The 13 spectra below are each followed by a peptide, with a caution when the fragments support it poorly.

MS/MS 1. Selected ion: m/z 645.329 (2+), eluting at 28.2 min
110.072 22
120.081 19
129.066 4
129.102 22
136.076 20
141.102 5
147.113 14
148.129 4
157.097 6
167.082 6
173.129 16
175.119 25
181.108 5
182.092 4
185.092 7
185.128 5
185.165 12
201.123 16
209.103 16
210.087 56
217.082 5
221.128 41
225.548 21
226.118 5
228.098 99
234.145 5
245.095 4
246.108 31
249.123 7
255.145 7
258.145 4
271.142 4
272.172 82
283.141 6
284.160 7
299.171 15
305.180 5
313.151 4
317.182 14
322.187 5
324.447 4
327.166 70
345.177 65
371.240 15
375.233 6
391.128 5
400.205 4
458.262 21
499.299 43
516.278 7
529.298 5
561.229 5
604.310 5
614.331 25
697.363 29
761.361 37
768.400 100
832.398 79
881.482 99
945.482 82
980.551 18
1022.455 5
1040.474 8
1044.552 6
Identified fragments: {"173.129": "internal TV-28", "175.119": "y1", "185.128": "internal LA", "201.123": "internal TV", "228.098": "b2-18", "246.108": "b2", "255.145": "y2-17", "272.172": "y2", "317.182": "a3", "327.166": "b3-18", "345.177": "b3", "371.240": "y3", "391.128": "internal M(ox)DQ", "458.262": "b4", "499.299": "y4", "529.298": "b5", "614.331": "y5", "697.363": "y6-64", "761.361": "y6", "768.400": "y7-64", "832.398": "y7", "881.482": "y8-64", "945.482": "y8", "980.551": "y9-64", "1044.552": "y9"}
ID: (carb)-TTVLAM(ox)DQVPR (90%)
Bond coverage: 9 of 10
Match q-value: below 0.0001

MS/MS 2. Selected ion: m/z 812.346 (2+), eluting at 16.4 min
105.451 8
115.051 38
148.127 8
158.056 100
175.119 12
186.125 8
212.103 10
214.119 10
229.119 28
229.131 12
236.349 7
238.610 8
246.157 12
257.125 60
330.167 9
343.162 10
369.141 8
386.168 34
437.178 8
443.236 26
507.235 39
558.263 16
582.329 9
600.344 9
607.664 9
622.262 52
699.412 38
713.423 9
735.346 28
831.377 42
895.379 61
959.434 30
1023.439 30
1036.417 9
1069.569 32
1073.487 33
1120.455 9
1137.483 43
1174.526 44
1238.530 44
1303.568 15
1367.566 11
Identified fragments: {"158.056": "b1", "175.119": "y1", "229.119": "internal VE", "229.131": "a2", "246.157": "y2", "257.125": "b2", "330.167": "internal VET", "343.162": "internal LDN", "369.141": "b3-17", "386.168": "b3", "443.236": "y4-64", "507.235": "y4", "558.263": "y5-64", "622.262": "y5", "735.346": "y6", "831.377": "y7-64", "895.379": "y7", "959.434": "y8-64", "1023.439": "y8", "1073.487": "y9-64", "1120.455": "y9-17", "1137.483": "y9", "1174.526": "y10-64", "1238.530": "y10", "1303.568": "y11-64", "1367.566": "y11"}
ID: (carb)-NVETNQC(cam)LDNM(ox)AR (90%)
Bond coverage: 11 of 12
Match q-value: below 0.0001

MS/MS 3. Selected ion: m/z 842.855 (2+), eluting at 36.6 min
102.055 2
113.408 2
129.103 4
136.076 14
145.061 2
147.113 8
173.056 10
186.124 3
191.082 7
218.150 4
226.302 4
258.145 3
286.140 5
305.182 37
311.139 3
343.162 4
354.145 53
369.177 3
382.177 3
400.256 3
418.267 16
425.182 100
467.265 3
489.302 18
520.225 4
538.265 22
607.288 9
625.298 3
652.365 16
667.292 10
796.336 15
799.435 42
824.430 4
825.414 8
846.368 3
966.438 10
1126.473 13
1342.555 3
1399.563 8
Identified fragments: {"102.055": "immonium E", "129.103": "y1-18", "145.061": "a1", "147.113": "y1", "173.056": "b1", "258.145": "a2", "286.140": "b2", "343.162": "b3", "520.225": "y4", "667.292": "y5", "796.336": "y6", "966.438": "y8", "1126.473": "y9", "1342.555": "y11", "1399.563": "y12"}
ID: (carb)-ELGSEC(cam)GIEFDEEK (90%)
Bond coverage: 9 of 13
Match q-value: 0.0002

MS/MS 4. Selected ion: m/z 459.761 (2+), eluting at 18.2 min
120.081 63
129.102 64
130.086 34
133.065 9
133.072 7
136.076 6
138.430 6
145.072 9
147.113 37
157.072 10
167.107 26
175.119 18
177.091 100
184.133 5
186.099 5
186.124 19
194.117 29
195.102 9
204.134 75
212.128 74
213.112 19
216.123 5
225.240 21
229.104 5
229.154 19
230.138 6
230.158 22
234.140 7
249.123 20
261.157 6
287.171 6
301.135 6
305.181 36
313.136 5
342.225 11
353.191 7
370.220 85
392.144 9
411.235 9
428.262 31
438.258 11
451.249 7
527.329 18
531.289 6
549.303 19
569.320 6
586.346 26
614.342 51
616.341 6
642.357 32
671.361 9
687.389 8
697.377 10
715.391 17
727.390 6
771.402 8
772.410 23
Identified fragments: {"120.081": "immonium F", "129.102": "y1-18", "130.086": "y1-17", "147.113": "y1", "186.124": "y2-18", "204.134": "y2", "234.140": "b4(2+)", "249.123": "internal FT", "287.171": "y3-18", "305.181": "y3", "342.225": "a3", "353.191": "b3-17", "370.220": "b3", "451.249": "parent-17(2+)", "531.289": "y5-18", "549.303": "y5", "586.346": "a5", "614.342": "b5", "687.389": "a6", "697.377": "b6-18", "715.391": "b6", "772.410": "b7"}
ID: (carb)-RGIPFTGK (85%)
Bond coverage: 5 of 7
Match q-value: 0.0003

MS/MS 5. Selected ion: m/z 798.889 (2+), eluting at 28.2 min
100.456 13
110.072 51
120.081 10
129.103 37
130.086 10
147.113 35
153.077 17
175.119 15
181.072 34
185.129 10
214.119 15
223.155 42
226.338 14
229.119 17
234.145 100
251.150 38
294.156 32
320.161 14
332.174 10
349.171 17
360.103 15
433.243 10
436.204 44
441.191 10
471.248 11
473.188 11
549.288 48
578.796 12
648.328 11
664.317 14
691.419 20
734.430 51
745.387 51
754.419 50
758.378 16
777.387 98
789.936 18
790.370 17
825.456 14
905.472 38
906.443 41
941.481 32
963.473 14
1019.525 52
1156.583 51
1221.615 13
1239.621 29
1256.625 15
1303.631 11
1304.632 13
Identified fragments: {"110.072": "immonium H", "129.103": "y1-18", "130.086": "y1-17", "147.113": "y1", "153.077": "a1", "181.072": "b1", "223.155": "internal HL-28", "229.119": "internal LD", "234.145": "y2", "251.150": "internal HL", "294.156": "b2", "349.171": "y3", "436.204": "y4", "441.191": "b3", "471.248": "internal LELD", "549.288": "y5", "578.796": "y10(2+)", "664.317": "y6", "790.370": "parent-17(2+)", "906.443": "y8", "1019.525": "y9", "1156.583": "y10", "1239.621": "y11-64", "1303.631": "y11", "1304.632": "y11+i"}
ID: (carb)-HLM(ox)HLELDISDSK (85%)
Bond coverage: 11 of 12
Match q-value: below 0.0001

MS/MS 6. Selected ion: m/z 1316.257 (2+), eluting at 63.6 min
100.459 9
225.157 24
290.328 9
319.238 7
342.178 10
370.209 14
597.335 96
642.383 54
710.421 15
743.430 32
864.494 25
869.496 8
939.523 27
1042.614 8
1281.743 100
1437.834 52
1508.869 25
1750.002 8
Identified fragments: {"342.178": "internal GGIN", "370.209": "b4", "597.335": "b6", "642.383": "y6", "710.421": "b7", "743.430": "y7", "864.494": "b9-18", "939.523": "b10", "1042.614": "y10", "1281.743": "y13", "1437.834": "y15", "1508.869": "y16", "1750.002": "y19"}
ID: (carb)-VGGINLLTAGALAGVPAASLVTPADVIK (40%)

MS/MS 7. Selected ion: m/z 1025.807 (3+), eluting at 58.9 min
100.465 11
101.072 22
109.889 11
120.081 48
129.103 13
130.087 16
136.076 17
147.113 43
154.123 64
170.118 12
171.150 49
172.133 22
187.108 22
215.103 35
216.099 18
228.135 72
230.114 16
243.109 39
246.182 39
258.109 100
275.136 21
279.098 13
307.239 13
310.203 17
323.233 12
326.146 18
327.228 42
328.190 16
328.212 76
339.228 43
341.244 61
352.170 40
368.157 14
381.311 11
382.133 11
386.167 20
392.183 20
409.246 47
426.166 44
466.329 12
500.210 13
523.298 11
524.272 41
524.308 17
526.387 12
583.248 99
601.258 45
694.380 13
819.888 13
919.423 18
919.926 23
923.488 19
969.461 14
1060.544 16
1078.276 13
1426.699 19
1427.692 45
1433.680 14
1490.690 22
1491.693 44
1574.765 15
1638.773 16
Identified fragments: {"101.072": "immonium Q", "120.081": "immonium F", "129.103": "y1-18", "130.087": "y1-17", "136.076": "immonium Y", "147.113": "y1", "230.114": "a2", "246.182": "y2", "258.109": "b2", "328.190": "internal DIV", "368.157": "b3-18", "386.167": "b3", "392.183": "internal YDI", "409.246": "y3", "426.166": "internal FYD", "500.210": "b4", "524.272": "y4", "583.248": "b5-18", "601.258": "b5", "694.380": "y6", "919.423": "y16(2+)", "919.926": "y16(2+)+i", "923.488": "y8", "1060.544": "y9", "1426.699": "y13-64", "1433.680": "y12", "1490.690": "y13"}
ID: (carb)-DVQNTFYDIVAEFGPM(ox)EHTQAVDYVK (90%)
Bond coverage: 14 of 25
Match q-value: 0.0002

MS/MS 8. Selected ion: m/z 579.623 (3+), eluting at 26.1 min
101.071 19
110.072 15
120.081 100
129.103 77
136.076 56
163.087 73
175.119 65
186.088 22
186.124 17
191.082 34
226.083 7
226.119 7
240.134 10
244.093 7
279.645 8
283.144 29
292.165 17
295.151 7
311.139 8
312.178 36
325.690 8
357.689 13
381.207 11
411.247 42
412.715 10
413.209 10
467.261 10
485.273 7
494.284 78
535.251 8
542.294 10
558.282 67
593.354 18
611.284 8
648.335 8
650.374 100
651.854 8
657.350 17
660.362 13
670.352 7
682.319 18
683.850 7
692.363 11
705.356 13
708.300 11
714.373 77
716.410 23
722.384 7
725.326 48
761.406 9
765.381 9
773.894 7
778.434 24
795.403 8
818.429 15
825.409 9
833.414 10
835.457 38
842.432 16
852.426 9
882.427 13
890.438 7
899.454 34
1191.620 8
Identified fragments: {"101.071": "immonium Q", "110.072": "immonium H", "120.081": "immonium F", "136.076": "immonium Y", "163.087": "a1", "175.119": "y1", "186.088": "internal GQ", "191.082": "b1", "226.083": "internal EN-18", "244.093": "internal EN", "279.645": "y4(2+)", "292.165": "internal YK", "295.151": "y2-17", "312.178": "y2", "325.690": "y6-64(2+)", "357.689": "y6(2+)", "411.247": "y3", "413.209": "y7-17(2+)", "485.273": "internal KENL", "494.284": "y4-64", "535.251": "internal YKEN", "558.282": "y4", "593.354": "y5-64", "611.284": "b4", "650.374": "y6-64", "657.350": "y5", "660.362": "y12-64(2+)", "683.850": "y12-17(2+)", "692.363": "y12(2+)", "708.300": "b5-17", "714.373": "y6", "725.326": "b5", "765.381": "y13-17(2+)", "773.894": "y13(2+)", "778.434": "y7-64", "825.409": "y7-17", "835.457": "y8-64", "842.432": "y7", "882.427": "y8-17", "899.454": "y8", "1191.620": "y11-64"}
ID: (carb)-FYKENLGQGVM(ox)VHR (90%)
Bond coverage: 12 of 13
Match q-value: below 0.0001

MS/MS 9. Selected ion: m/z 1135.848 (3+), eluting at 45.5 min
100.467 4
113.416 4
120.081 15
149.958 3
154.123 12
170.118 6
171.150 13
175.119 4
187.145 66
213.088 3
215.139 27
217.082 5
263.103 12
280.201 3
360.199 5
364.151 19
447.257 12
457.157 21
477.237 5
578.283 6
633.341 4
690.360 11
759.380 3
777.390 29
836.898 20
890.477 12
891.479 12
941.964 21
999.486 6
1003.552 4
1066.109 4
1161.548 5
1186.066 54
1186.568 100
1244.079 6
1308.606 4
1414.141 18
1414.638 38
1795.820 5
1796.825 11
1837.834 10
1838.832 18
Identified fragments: {"120.081": "immonium F", "175.119": "y1", "187.145": "a2", "213.088": "internal PD", "215.139": "b2", "217.082": "internal DT", "263.103": "internal FD", "360.199": "y3", "364.151": "internal FDT", "457.157": "internal PDED", "477.237": "b4", "578.283": "b5", "836.898": "y15(2+)", "941.964": "y17(2+)", "999.486": "y18(2+)", "1161.548": "y11", "1186.568": "y21(2+)", "1244.079": "y22(2+)", "1308.606": "y23(2+)", "1414.638": "y25(2+)"}
ID: TIFDTPDEDPNYN(deam)PLPEERPGGFAWGEGQR (85%); or TIFDTPDEDPN(deam)YNPLPEERPGGFAWGEGQR (5%)
Bond coverage: 12 of 29
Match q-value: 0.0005

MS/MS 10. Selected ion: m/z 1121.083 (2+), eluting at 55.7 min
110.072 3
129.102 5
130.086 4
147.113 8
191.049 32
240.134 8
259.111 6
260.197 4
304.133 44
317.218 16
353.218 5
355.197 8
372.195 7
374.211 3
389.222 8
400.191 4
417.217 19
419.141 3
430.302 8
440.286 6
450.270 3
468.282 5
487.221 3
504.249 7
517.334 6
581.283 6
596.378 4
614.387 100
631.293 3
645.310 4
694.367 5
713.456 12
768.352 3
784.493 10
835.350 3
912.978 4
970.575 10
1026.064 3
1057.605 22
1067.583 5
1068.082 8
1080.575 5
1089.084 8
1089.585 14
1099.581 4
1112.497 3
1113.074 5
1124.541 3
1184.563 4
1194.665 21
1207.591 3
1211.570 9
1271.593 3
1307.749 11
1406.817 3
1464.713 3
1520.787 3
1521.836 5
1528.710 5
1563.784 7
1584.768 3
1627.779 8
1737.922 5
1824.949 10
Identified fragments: {"110.072": "immonium H", "129.102": "y1-18", "130.086": "y1-17", "147.113": "y1", "191.049": "b1", "240.134": "b2-64", "260.197": "y2", "304.133": "b2", "317.218": "y3", "353.218": "b3-64", "355.197": "internal AVPS", "389.222": "a3", "417.217": "b3", "419.141": "internal SSED", "430.302": "y4", "468.282": "internal PSLGL", "504.249": "b4", "517.334": "y5", "596.378": "y6-18", "614.387": "y6", "713.456": "y7", "784.493": "y8", "835.350": "b7", "912.978": "y17(2+)", "970.575": "y9", "1026.064": "y19(2+)", "1057.605": "y10", "1089.084": "parent-64(2+)", "1089.585": "parent-64(2+)+i", "1184.563": "b10", "1194.665": "y11", "1207.591": "b11-64", "1271.593": "b11", "1307.749": "y12", "1406.817": "y13", "1464.713": "b13-64", "1521.836": "y14", "1528.710": "b13", "1563.784": "b14-64", "1627.779": "b14", "1737.922": "y16", "1824.949": "y17"}
ID: (carb)-M(ox)LISSEDVLHSWAVPSLGLK (90%)
Bond coverage: 18 of 19
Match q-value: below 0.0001

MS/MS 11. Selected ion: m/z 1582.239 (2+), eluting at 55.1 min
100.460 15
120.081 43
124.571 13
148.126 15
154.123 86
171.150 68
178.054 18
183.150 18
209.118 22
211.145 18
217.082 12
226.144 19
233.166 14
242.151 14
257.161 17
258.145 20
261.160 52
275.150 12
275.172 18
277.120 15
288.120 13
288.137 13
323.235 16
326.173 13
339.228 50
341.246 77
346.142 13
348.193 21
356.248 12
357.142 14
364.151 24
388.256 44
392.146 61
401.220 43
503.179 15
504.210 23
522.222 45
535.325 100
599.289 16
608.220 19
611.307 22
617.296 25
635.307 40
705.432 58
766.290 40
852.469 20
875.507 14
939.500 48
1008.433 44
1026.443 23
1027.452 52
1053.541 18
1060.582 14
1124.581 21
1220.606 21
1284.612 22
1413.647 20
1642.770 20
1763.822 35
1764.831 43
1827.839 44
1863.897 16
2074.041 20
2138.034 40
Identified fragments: {"120.081": "immonium F", "233.166": "a2", "257.161": "y2-18", "258.145": "y2-17", "261.160": "b2", "275.172": "y2", "288.120": "internal ASE", "326.173": "internal DPI", "346.142": "internal SEF-18", "348.193": "b3", "364.151": "internal SEF", "388.256": "y3", "392.146": "internal FED", "401.220": "b4-18", "535.325": "y4", "611.307": "internal PIVGED", "617.296": "b6-18", "635.307": "b6", "705.432": "y6", "852.469": "y7", "875.507": "y8-64", "939.500": "y8", "1008.433": "b9-18", "1026.443": "b9", "1027.452": "b9+i", "1053.541": "y9", "1060.582": "y10-64", "1124.581": "y10", "1220.606": "y11-64", "1284.612": "y11", "1413.647": "y12", "1763.822": "y16-64", "1764.831": "y16-64+i", "1827.839": "y16"}
ID: LFSASEFEDPIVGEDIEC(cam)ANSM(ox)GLFLQK via the M+1 peak (99%)
Bond coverage: 15 of 27
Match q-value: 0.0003

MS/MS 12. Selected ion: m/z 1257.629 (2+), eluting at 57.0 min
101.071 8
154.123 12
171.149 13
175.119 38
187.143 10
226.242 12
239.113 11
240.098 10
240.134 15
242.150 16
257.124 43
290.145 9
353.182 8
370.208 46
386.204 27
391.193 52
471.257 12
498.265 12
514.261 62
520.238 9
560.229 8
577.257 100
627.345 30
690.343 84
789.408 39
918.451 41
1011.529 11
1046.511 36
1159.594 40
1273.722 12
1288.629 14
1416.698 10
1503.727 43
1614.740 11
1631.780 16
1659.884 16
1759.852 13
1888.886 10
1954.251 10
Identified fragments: {"101.071": "immonium Q", "175.119": "y1", "240.134": "b2-18", "242.150": "internal LQ", "257.124": "internal QQ", "290.145": "y2", "370.208": "internal LQQ", "386.204": "b3", "391.193": "y3", "498.265": "internal QQLQ", "514.261": "b4", "520.238": "y4", "560.229": "y5-17", "577.257": "y5", "627.345": "b5", "690.343": "y6", "789.408": "y7", "918.451": "y8", "1011.529": "b8", "1046.511": "y9", "1159.594": "y10", "1288.629": "y11", "1416.698": "y12", "1503.727": "y13", "1631.780": "y14", "1759.852": "y15"}
ID: (carb)-TLQQLQQQSQELQEVLGETDR (85%)
Bond coverage: 18 of 20
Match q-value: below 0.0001

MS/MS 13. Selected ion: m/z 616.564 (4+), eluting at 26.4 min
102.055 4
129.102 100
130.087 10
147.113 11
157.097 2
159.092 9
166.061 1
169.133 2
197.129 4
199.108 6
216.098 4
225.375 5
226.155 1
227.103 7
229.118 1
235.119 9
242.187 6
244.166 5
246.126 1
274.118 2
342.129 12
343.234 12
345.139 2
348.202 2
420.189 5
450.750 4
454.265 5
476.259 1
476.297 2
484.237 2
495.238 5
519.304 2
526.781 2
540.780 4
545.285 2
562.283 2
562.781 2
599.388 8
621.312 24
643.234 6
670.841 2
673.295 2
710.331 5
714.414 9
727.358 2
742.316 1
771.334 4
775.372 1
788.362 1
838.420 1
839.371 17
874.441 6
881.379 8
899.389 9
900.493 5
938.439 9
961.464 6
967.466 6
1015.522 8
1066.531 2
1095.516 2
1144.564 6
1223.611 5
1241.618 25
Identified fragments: no assignments
ID: no confident match

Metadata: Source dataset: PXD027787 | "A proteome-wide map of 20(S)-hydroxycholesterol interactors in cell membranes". Organism(s): Mus musculus. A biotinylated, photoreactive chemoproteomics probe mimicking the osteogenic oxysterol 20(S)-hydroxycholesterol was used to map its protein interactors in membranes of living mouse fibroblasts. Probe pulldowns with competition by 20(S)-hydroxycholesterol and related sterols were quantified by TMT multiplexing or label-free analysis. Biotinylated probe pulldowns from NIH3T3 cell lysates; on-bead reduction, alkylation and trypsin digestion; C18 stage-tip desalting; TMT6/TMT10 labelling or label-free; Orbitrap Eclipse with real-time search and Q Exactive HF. Recorded for this sample: strain: NIH3T3; material: cell lysate; extract: biotinylated 20(S)-hydroxycholesterol probe pulldown. For digestion, trypsin was used. Ion dissociation was performed by HCD.